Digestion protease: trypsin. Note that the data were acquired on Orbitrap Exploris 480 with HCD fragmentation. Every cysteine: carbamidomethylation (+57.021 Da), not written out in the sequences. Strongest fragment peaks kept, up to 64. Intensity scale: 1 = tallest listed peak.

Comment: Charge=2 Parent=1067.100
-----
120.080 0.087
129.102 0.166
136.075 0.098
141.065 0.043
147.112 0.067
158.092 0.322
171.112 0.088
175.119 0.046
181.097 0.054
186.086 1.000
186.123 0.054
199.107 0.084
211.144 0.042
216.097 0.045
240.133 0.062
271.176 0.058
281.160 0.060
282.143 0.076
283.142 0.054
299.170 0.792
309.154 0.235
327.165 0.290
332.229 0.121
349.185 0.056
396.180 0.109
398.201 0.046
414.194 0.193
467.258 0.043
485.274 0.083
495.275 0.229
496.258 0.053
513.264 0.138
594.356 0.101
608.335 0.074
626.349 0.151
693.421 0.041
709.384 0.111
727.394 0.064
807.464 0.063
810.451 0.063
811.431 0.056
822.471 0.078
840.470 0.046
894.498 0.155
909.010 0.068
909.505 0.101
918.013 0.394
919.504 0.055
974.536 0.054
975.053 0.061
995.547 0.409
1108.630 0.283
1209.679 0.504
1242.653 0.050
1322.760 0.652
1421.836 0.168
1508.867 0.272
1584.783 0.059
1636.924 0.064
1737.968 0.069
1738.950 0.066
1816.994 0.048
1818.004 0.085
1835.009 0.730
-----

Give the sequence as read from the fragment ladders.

Precursor at m/z 1067.100 and 2+, hence neutral mass 2132.185 Da.

y-ion ladder, read starting at the C-terminus, from H2O plus a proton (19.018):
y1 147.112: +128.094 = K
y3 332.229: +185.117 = a gap, perhaps G + K
y5 594.356: +262.127 = a gap, perhaps V + Y
y6 693.421: +99.065 = V
y7 807.464: +114.043 = N
y8 894.498: +87.034 = S
y9 995.547: +101.049 = T
y10 1108.630: +113.083 = L/I
y11 1209.679: +101.049 = T
y12 1322.760: +113.081 = L/I
y13 1421.836: +99.076 = V
y14 1508.867: +87.031 = S
y15 1636.924: +128.057 = Q
y16 1737.968: +101.044 = T
y17 1835.009: +97.041 = P
MH+ - last y ion: 298.18 = an unassigned stretch

b series read N-terminus first; origin at a proton (1.007):
b2 186.086: +185.079 = a gap, perhaps A + N, or G + Q
b3 299.170: +113.084 = L/I
b? 811.431: +512.261 = an unassigned stretch

Partial sequence: {185.079}LPTQSVLTLTSNV{262.127}{185.117}K. L stands for leucine or isoleucine, which have the same mass.

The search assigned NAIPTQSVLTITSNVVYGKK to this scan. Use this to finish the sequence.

Gap 185.079 -> NA (185.080)
Gap 262.127 -> VY (262.132)
Gap 185.117 -> GK (185.116)
Calculated mass 2132.184 Da; observed 2132.185 Da.

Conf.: 0.99
Fragment assignments: 147.11: y1, 332.23: y3, 594.36: y5, 693.42: y6, 807.46: y7, 894.50: y8, 995.55: y9, 1108.63: y10, 1209.68: y11, 1322.76: y12, 1421.84: y13, 1508.87: y14, 1636.92: y15, 1737.97: y16, 1835.01: y17, 918.01: y17²⁺, 186.09: b2, 299.17: b3, 811.43: b8, 129.10: y1-H2O, 810.45: y15-NH3²⁺, 1816.99: y17-H2O, 1818.00: y17-NH3, 909.01: y17-H2O²⁺, 909.51: y17-NH3²⁺, 281.16: b3-H2O, 282.14: b3-NH3, 158.09: a2, 271.18: a3, 171.11: internal PT-CO, 181.10: internal PT-H2O, 186.12: internal GK, 199.11: internal PT, 211.14: internal IP, 216.10: internal QS, 309.15: internal PTQ-H2O, 327.17: internal PTQ, 349.19: internal YGK, 414.19: internal PTQS, 513.26: internal PTQSV, 626.35: internal PTQSVL, 136.08: Y immonium